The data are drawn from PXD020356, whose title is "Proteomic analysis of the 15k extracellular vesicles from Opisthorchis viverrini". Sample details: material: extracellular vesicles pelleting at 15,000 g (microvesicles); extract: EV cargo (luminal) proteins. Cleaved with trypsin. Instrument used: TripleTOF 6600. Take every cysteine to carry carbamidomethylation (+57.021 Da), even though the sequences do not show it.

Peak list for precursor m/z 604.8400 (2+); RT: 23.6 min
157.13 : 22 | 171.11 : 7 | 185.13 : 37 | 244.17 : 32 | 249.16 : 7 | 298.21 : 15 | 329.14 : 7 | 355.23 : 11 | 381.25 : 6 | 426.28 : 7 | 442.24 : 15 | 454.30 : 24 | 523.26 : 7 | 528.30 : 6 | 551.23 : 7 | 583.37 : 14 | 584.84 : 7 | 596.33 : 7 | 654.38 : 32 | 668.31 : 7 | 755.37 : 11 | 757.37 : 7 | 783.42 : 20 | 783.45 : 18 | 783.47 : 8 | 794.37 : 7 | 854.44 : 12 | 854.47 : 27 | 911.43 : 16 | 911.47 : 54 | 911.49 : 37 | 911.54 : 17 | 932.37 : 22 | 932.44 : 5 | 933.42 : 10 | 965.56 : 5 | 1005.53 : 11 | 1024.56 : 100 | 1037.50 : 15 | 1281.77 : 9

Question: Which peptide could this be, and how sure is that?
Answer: ALLGAEAEPIPK
ID confidence: high, 90%
Alternative assignments: n/a

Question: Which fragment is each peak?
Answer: a_2 = 157.13 | int(LG) = 171.11 | b_2 = 185.13 | y_2 = 244.17 | b_3 = 298.21 | int(GAEA) = 329.14 | b_4 = 355.23 | b_5 = 426.28 | y_4 = 454.30 | p-NH3 2+ = 596.33 | y_6 = 654.38 | y_7 = 783.42 | y_8 = 854.47 | y_9 = 911.49 | y_10 = 1024.56

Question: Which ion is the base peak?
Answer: The peak at m/z 1024.56 is y_10: the last 10 residues (LGAEAEPIPK), charge 1+.

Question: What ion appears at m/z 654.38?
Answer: The signal at m/z 654.38 is annotated y_6: the last 6 residues (AEPIPK), charge 1+.